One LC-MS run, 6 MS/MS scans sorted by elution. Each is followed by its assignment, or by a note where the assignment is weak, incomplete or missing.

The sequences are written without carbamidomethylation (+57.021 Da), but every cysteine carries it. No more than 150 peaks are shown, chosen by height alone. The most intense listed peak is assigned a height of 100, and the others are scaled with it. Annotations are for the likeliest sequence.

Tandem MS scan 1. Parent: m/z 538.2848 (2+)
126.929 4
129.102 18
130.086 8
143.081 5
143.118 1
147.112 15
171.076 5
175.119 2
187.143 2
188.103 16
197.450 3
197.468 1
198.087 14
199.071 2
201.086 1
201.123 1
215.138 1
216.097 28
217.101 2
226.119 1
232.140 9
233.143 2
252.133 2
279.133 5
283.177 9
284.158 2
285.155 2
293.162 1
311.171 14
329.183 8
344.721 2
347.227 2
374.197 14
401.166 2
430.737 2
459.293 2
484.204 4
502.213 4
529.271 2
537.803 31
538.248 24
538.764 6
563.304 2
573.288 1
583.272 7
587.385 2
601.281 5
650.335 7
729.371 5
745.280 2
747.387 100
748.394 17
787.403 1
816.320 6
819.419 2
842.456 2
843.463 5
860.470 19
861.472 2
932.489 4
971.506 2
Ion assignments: y1+ = 147.11, y3+ = 347.23, y5+ = 563.30, y6+ = 650.34, y7+ = 747.39, y7++ = 374.20, y8+ = 860.47, y8++ = 430.74, b2+ = 216.10, b3+ = 329.18, y1-H2O+ = 129.10, y1-NH3+ = 130.09, y7-H2O+ = 729.37, y8-H2O+ = 842.46, b2-H2O+ = 198.09, b2-NH3+ = 199.07, b3-H2O+ = 311.17, b6-NH3+ = 583.27, a2+ = 188.10, int(TL-CO) = 187.14, int(TV) = 201.12, int(TL) = 215.14, int(PSSE) = 401.17, int(PSSET) = 502.21, int(PSSETV) = 601.28, b2+ isotope = 217.10, y7+ isotope = 748.39, y8+ isotope = 861.47
Peptide: NTLPSSETVK 0.95
Matched intensity: 68%
From protein: Thymosin beta-4 (tmsb4, A0A2B4SEM4)
Position in protein: 28-37
Neutral mass: 1074.555 Da

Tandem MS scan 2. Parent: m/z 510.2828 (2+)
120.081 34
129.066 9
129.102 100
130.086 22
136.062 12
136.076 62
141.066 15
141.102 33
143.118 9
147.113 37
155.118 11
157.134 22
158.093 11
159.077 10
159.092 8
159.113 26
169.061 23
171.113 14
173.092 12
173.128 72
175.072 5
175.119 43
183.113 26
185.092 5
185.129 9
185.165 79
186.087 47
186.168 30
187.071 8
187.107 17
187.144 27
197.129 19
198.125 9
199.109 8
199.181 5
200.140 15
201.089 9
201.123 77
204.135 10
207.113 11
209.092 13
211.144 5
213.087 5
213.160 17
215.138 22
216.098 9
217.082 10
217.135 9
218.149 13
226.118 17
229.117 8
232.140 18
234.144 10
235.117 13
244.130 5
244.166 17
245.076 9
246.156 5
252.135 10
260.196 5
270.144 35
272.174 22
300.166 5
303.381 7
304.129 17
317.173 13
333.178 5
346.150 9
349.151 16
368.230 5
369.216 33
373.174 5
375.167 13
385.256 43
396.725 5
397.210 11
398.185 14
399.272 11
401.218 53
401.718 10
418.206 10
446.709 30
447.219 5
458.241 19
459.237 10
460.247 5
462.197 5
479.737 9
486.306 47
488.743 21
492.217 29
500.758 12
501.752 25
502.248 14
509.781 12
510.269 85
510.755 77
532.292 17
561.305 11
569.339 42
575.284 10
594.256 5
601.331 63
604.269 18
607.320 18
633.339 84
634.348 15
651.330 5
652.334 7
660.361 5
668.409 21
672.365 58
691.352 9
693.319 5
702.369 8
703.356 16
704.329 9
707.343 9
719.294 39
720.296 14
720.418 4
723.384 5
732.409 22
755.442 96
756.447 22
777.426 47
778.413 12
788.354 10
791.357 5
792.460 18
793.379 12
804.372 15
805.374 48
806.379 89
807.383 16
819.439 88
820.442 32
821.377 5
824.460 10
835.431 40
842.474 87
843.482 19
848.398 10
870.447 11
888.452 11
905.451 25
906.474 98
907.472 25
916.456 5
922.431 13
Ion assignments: y1+ = 175.12, y3+ = 385.26, y4+ = 532.29, y5+ = 633.34, y5++ = 317.17, y6+ = 732.41, y7+ = 819.44, y8+ = 906.47, b2+ = 201.12, y1-NH3+ = 158.09, y3-NH3+ = 368.23, y5-CH4SO+ = 569.34, y6-CH4SO+ = 668.41, y7-CH4SO+ = 755.44, y7-H2O++ = 401.22, y8-CH4SO+ = 842.47, b2-H2O+ = 183.11, b3-H2O+ = 270.14, b4-H2O+ = 369.22, a2+ = 173.13, y7-H2O++ isotope = 401.72, y5+ isotope = 634.35, y7-CH4SO+ isotope = 756.45, y7+ isotope = 820.44, y8-CH4SO+ isotope = 843.48, y8+ isotope = 907.47
Peptide: ISSVTM(ox)PIR 0.98
Matched intensity: 32%
From protein: Lipoxygenase-likey domain-containing protein 1 (Loxhd1, A0A2B4RFJ6)
Position in protein: 126-134
Neutral mass: 1018.551 Da

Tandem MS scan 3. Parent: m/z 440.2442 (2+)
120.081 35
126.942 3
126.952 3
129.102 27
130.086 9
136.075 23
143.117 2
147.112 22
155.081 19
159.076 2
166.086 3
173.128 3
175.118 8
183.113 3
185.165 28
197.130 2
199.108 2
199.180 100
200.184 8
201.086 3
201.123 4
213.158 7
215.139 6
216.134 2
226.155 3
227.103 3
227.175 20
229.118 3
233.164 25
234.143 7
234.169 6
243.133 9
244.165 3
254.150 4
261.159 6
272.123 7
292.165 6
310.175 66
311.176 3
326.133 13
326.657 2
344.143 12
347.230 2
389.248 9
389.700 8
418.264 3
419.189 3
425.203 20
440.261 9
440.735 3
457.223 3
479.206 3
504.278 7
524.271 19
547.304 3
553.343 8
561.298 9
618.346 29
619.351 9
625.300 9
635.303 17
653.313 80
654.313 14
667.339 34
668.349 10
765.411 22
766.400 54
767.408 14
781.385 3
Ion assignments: y1+ = 147.11, y2+ = 310.18, y3+ = 425.20, y4+ = 524.27, y5+ = 653.31, y6+ = 766.40, b2+ = 227.18, y1-H2O+ = 129.10, y1-NH3+ = 130.09, y2-H2O+ = 292.17, y5-H2O+ = 635.30, a2+ = 199.18, int(EV-CO) = 201.12, int(LE-CO) = 215.14, int(EV) = 229.12, int(LE) = 243.13, int(EVD-H2O) = 326.13, int(EVD) = 344.14, immonium Y = 136.08, a2+ isotope = 200.18, y2+ isotope = 311.18, y5+ isotope = 654.31, y6+ isotope = 767.41
Peptide: LLEVDYK 0.98
Matched intensity: 59%
From protein: Cytochrome c oxidase subunit 2 (COX2, B5L5M1)
Position in protein: 181-187
Neutral mass: 878.474 Da
Likely co-fragmented peptide: IFAEALSK/2 at m/z 439.75, with y2+ = 234.14, b2+ = 261.16, y3+ = 347.23, y4+ = 418.26, y5+ = 547.30, y6+ = 618.35, y7+ = 765.41

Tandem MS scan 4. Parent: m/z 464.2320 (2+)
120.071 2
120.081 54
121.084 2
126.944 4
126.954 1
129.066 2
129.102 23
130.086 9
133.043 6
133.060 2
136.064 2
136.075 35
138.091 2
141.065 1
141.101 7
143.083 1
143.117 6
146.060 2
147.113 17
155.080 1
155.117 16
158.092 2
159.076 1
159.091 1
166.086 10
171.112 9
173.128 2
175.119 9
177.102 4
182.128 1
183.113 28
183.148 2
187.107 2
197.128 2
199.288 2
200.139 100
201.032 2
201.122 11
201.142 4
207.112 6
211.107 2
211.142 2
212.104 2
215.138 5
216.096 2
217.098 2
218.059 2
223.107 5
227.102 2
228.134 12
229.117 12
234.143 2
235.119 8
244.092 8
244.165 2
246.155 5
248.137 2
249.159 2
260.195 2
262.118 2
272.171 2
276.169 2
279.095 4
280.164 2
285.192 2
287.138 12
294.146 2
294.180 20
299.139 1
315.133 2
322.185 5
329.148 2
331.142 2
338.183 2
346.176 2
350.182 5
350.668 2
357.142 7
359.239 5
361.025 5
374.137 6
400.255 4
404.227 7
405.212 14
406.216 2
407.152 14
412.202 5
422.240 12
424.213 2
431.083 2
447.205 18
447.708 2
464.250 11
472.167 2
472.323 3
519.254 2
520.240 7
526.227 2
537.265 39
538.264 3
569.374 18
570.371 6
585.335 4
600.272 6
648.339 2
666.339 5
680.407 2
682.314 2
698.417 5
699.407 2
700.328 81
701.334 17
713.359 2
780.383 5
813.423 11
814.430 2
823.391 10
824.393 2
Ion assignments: y1+ = 147.11, y2+ = 294.18, y3+ = 422.24, y4+ = 537.27, y5+ = 700.33, y5++ = 350.67, b2+ = 228.13, y1-H2O+ = 129.10, y1-NH3+ = 130.09, y2-H2O+ = 276.17, y3-H2O+ = 404.23, y3-NH3+ = 405.21, y4-H2O+ = 519.25, y4-NH3+ = 520.24, y5-H2O+ = 682.31, b2-NH3+ = 211.11, a2+ = 200.14, int(DQ-CO) = 216.10, int(DQ) = 244.09, int(YD) = 279.10, int(YDQ) = 407.15, immonium F = 120.08, immonium Y = 136.08, immonium F isotope = 121.08, a2+ isotope = 201.14, y3-NH3+ isotope = 406.22, y4+ isotope = 538.26, y5+ isotope = 701.33
Peptide: NLYDQFK 0.98
Matched intensity: 55%
From protein: Sialate O-acetylesterase (Siae, A0A2B4SBV3)
Position in protein: 209-215
Neutral mass: 926.449 Da

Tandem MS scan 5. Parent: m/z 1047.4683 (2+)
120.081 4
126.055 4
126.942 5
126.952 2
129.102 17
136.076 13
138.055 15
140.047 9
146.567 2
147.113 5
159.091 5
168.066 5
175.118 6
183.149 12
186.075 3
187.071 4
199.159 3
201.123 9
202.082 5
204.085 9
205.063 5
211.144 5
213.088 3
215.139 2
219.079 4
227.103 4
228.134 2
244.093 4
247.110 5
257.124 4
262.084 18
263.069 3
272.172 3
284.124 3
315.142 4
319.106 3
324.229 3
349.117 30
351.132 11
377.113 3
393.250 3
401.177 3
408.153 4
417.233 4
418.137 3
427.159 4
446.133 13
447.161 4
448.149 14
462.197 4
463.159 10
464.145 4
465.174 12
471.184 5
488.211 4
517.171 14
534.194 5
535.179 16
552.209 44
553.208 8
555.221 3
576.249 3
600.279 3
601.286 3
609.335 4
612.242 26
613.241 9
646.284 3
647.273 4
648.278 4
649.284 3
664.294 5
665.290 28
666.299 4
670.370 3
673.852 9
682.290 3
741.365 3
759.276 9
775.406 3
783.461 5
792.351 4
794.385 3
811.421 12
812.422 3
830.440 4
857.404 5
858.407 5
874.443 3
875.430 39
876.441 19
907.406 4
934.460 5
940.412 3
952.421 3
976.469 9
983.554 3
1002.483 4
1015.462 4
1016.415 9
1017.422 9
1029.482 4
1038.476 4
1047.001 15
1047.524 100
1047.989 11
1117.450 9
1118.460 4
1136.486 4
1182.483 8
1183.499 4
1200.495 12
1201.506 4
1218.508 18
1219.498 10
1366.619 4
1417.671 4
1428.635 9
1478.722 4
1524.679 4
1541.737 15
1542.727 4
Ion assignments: none made
Peptide: none found
Neutral mass: 2092.922 Da

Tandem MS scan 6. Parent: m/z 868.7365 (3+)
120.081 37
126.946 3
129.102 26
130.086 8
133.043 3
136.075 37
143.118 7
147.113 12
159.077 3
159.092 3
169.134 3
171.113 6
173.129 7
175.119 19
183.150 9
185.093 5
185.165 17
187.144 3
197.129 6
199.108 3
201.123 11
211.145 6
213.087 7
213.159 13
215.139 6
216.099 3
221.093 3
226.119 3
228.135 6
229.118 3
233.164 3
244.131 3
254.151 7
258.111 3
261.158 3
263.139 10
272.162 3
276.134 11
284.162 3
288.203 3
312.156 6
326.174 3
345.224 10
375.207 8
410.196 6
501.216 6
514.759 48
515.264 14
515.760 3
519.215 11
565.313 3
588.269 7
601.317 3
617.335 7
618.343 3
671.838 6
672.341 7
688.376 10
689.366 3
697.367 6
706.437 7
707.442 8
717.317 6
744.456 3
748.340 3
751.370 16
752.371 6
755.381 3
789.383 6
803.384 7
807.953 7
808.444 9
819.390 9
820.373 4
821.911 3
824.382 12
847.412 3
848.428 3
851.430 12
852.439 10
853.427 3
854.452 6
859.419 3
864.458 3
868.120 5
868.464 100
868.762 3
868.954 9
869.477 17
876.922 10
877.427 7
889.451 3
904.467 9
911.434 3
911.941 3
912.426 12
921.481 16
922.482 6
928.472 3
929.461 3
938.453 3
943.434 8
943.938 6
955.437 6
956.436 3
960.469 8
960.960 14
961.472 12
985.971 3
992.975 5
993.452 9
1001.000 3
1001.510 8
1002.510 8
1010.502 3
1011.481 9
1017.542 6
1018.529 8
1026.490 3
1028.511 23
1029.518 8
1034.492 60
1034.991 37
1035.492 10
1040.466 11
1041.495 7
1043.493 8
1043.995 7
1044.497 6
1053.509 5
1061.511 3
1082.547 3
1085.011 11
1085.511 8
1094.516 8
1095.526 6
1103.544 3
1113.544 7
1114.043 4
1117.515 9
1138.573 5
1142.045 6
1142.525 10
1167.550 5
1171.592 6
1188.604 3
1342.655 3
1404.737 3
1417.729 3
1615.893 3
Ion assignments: y1+ = 175.12, y3+ = 345.22, y9+ = 1028.51, y9++ = 514.76, y14++ = 803.38, y15++ = 876.92, y16++ = 912.43, y17++ = 985.97, y18++ = 1034.49, y19++ = 1085.01, y20++ = 1113.54, y21++ = 1142.05, b2+ = 221.09, y9-H2O+ = 1010.50, y9-NH3+ = 1011.48, b6-H2O+ = 519.22, int(GTG) = 216.10, immonium F = 120.08, immonium Y = 136.08, y9++ isotope = 515.26, y15++ isotope = 877.43, y9+ isotope = 1029.52, y18++ isotope = 1034.99, y18++ 2nd isotope = 1035.49, y19++ isotope = 1085.51, y20++ isotope = 1114.04
Peptide: YGTGGTPFAFVEFSDPRDAEDAVR 0.90
Matched intensity: 32%
From protein: Serine/arginine-rich splicing factor 1 (SRSF1, A0A2B4SJ79)
Position in protein: 46-69
Neutral mass: 2603.188 Da

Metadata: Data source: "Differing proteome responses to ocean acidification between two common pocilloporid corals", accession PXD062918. This one is from Stylophora pistillata. The digest was prepared with trypsin. Fragmentation by HCD.